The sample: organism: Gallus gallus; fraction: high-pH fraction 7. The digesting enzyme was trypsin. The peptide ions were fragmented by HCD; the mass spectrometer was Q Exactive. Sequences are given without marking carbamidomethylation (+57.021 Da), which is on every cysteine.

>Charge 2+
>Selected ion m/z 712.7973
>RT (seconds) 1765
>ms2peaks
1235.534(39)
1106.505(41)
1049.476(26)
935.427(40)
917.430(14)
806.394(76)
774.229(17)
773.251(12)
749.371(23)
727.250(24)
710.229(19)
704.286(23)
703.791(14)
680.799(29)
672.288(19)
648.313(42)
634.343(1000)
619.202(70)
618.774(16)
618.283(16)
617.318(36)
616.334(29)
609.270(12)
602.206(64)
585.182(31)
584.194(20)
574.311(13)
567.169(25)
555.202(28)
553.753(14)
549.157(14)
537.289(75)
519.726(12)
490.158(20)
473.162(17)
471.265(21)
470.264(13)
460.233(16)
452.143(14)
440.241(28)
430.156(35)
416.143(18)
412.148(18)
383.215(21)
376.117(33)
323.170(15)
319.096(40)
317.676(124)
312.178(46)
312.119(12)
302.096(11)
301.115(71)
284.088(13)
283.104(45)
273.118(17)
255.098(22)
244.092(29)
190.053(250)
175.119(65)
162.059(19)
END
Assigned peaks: a1+ 162.059 | y1+ 175.119 | b1+ 190.053 | int. NE 244.092 | b2-CH4SO+ 255.098 | int. EGN-H2O 283.104 | int. EGD-H2O 284.088 | int. EGN 301.115 | int. EGD 302.096 | b3-CH4SO+ 312.119 | y2+ 312.178 | y6++ 317.676 | b2+ 319.096 | int. PPGA 323.170 | b3+ 376.117 | y3+ 383.215 | int. NEGD 416.143 | int. EGNE 430.156 | y4+ 440.241 | int. PPGAH 460.233 | b4+ 490.158 | y5+ 537.289 | y11++ 553.753 | b5-CH4SO+ 555.202 | y12-H2O++ 609.270 | y6-NH3+ 617.318 | b5+ 619.202 | y6+ 634.343 | precursor-CH4SO++ 680.799 | precursor-H2O++ 703.791 | precursor-NH3++ 704.286 | b7-CH4SO+ 727.250 | y7+ 749.371 | b7-NH3+ 774.229 | y8+ 806.394 | y9-H2O+ 917.430 | y9+ 935.427 | y10+ 1049.476 | y11+ 1106.505 | y12+ 1235.534
Top candidate: (ac)-M(ox)EGNEGDPPGAHR (0.99)
Monoisotopic mass: 1423.5786 Da; Cleavages seen: 12 of 12; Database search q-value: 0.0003; Observed mass: 1423.580 Da